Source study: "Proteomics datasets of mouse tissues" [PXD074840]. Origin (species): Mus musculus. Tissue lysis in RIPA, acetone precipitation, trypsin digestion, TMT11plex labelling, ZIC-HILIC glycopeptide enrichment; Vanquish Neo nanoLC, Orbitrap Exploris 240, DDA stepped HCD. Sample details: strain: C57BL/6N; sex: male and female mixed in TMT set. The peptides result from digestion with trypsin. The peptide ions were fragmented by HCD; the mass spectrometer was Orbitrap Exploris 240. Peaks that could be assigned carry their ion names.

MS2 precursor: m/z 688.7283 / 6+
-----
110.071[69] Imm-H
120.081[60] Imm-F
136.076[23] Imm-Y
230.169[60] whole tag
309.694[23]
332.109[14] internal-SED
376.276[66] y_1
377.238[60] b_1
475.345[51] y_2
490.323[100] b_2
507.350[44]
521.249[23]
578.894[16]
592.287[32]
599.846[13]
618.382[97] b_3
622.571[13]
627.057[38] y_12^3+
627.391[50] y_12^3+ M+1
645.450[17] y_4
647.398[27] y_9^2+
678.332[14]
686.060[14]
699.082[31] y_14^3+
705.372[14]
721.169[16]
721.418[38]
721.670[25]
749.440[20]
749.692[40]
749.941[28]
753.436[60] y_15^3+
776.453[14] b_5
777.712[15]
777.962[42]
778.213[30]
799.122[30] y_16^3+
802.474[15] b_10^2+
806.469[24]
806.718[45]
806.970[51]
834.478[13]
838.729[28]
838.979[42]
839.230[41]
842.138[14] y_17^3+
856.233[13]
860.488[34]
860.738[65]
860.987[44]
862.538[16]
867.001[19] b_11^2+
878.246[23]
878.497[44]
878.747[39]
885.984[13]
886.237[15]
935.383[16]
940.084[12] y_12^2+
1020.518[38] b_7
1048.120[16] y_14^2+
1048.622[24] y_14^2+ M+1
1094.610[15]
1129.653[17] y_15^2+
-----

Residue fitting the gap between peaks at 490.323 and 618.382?
For a gap of 128.059, the match is glutamine (Q), with residue mass 128.059.

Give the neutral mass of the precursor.
From (m/z − 1.00728) × 6 we get 4126.326 Da.

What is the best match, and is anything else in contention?
[+229.1629]-FLQASEDLLK[+229.1629]EHYTDLK[+229.1629]DRPFFTGLVK[+229.1629] (confident)

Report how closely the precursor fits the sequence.
The mass error is -0.4 ppm, as the calculated m/z is 688.7286.

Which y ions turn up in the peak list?
y1, y2, y4, y9, y12, y14, y15, y16 and y17.

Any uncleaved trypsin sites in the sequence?
Count: 2. Location: after K10 and K17.

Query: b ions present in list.
b1, b2, b3, b5, b7, b10 and b11.